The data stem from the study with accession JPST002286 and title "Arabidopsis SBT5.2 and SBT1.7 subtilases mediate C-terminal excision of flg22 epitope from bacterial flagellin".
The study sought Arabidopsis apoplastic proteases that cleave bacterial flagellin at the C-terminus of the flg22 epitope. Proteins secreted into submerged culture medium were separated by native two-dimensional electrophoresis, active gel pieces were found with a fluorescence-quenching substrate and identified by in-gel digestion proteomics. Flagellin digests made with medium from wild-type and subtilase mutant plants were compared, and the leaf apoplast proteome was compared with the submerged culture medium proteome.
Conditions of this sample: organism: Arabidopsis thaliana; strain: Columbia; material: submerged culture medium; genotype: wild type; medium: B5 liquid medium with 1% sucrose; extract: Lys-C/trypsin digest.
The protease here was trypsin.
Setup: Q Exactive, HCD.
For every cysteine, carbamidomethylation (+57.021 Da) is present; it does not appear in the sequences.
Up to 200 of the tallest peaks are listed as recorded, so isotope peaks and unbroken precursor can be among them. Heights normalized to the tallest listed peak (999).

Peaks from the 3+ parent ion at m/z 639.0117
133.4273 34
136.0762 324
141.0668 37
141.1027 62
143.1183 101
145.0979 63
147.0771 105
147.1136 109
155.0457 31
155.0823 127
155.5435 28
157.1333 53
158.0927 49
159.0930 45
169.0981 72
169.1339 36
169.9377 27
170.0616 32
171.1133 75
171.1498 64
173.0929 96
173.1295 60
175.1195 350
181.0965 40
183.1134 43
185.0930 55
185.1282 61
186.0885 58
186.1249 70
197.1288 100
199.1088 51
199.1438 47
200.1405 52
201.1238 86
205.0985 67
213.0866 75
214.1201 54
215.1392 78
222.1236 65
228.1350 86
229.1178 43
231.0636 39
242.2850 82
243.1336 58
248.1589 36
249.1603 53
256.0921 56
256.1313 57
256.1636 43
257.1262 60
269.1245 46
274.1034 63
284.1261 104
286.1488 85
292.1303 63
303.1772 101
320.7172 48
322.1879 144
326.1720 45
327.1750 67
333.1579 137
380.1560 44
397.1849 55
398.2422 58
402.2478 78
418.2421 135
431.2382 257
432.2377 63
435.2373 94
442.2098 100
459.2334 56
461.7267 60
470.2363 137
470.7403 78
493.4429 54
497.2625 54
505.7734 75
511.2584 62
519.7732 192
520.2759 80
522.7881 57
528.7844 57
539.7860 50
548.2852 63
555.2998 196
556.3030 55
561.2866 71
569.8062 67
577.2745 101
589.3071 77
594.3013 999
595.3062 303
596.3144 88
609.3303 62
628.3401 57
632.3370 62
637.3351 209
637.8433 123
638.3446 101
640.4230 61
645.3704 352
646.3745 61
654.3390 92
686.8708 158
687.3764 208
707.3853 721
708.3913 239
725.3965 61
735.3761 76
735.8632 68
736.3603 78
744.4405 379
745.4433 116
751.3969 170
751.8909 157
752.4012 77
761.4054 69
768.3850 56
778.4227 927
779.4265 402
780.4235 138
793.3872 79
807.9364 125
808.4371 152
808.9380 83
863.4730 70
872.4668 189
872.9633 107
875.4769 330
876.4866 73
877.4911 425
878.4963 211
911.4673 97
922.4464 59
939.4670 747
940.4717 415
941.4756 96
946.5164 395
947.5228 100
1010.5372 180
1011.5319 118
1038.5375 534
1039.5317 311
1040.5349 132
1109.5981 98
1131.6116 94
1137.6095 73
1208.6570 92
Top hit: GNNLRPASEVVALYQQR (99%)
Modifications: none
Formula: C82H135N27O26
Calculated mass: 1914.0072 Da
Precursor error: +3.2 ppm
Bonds covered: 10 of 16
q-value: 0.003
Observed mass: 1914.013 Da
Interpreted peaks: 175.1195 = y1; 303.1772 = y2; 431.2382 = y3; 594.3013 = y4; 707.3853 = y5; 778.4227 = y6; 877.4911 = y7; 632.3370 = y11++; 555.2998 = b5; 939.4670 = b9; 470.2363 = b9++; 1038.5375 = b10; 519.7732 = b10++; 1137.6095 = b11; 158.0927 = y1-NH3; 286.1488 = y2-NH3; 577.2745 = y4-NH3; 761.4054 = y6-NH3; 863.4730 = y15-H2O++; 155.0457 = b2-NH3; 793.3872 = b8-NH3; 922.4464 = b9-NH3; 461.7267 = b9-NH3++; 511.2584 = b10-NH3++; 911.4673 = a9; 1010.5372 = a10; 141.1027 = int PA-CO; 143.1183 = int VA-CO; 157.1333 = int AL-CO; 169.0981 = int PA; 171.1133 = int VA; 171.1498 = int VV-CO; 185.1282 = int AL; 199.1438 = int VV; 200.1405 = int NL-CO; 201.1238 = int EV-CO; 228.1350 = int NL; 229.1178 = int EV; 256.1313 = int PAS; 257.1262 = int QQ; 292.1303 = int YQ; 136.0762 = immonium Y; 432.2377 = y3 M+1; 470.7403 = b9++ M+1; 520.2759 = b10++ M+1; 556.3030 = b5 M+1; 595.3062 = y4 M+1; 596.3144 = y4 M+2; 708.3913 = y5 M+1; 779.4265 = y6 M+1; 780.4235 = y6 M+2; 878.4963 = y7 M+1; 940.4717 = b9 M+1; 941.4756 = b9 M+2; 1011.5319 = a10 M+1; 1039.5317 = b10 M+1; 1040.5349 = b10 M+2